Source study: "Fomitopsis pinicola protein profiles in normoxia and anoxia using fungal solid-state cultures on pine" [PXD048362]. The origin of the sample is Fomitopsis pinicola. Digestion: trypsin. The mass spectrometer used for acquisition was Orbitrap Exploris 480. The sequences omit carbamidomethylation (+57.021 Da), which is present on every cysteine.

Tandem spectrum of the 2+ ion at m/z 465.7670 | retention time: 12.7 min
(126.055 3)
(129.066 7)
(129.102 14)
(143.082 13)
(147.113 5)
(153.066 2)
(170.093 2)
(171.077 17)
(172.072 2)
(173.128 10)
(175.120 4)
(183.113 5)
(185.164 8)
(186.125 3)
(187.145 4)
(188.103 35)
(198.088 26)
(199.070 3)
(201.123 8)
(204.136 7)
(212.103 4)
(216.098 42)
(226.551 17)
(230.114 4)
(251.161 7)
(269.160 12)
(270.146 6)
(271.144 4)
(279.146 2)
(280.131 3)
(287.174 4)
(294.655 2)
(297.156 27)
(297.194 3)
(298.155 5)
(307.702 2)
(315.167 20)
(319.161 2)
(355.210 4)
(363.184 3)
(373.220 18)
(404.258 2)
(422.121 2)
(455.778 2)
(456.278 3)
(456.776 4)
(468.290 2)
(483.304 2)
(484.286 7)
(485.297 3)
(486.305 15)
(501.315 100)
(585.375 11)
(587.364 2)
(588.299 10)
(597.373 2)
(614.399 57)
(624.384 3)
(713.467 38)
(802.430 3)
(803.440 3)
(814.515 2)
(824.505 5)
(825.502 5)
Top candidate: KGDIVVDGK
Match confidence: 70%
Neutral mass: 929.519 Da
Peak labels:
129.102,y1-18
147.113,y1
186.125,b2
204.136,y2
319.161,y3
802.430,y8
Probably mixed in: NTVIPTRK, 2+, precursor 464.78. Ions: b2 216.098, b3 315.167, y3 404.258, y4 501.315, y5 614.399, y6 713.467, y7 814.515